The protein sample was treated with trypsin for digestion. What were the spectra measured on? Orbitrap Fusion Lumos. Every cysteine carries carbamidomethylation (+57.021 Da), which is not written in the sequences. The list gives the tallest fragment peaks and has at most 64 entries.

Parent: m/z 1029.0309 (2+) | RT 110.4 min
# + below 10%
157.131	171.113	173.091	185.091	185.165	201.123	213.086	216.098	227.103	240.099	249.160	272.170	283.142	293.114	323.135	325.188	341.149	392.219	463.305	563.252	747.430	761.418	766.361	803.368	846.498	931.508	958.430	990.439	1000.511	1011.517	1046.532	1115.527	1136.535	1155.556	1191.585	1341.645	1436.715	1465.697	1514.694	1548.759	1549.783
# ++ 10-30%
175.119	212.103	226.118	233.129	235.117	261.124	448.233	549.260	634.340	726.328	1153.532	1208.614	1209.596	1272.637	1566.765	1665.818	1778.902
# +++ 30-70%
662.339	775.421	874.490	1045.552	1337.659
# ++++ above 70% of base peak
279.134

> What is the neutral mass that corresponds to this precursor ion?
The expression (m/z − 1.00728) × 2 evaluates to 2056.047 Da.

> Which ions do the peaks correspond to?
  279.134 y2
  392.219 y3
  1000.511 y17^2
  549.260 b5
  662.339 b6
  775.421 b7
  874.490 b8
  931.508 b9
  1045.552 b10
  1208.614 b11
  1337.659 b12
  1465.697 b13
  1566.765 b14
  1665.818 b15
  1778.902 b16
  261.124 y2-H2O
  1191.585 b11-NH3
  1548.759 b14-H2O
  634.340 a6
  747.430 a7
  846.498 a8
  201.123 int(TV)
  293.114 int(YE)

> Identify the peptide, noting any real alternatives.
1. GPWAHLLVGNYEQTVIPY (confidence 99%)

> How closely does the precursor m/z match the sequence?
Error +2.6 ppm vs. calculated m/z 1029.0282.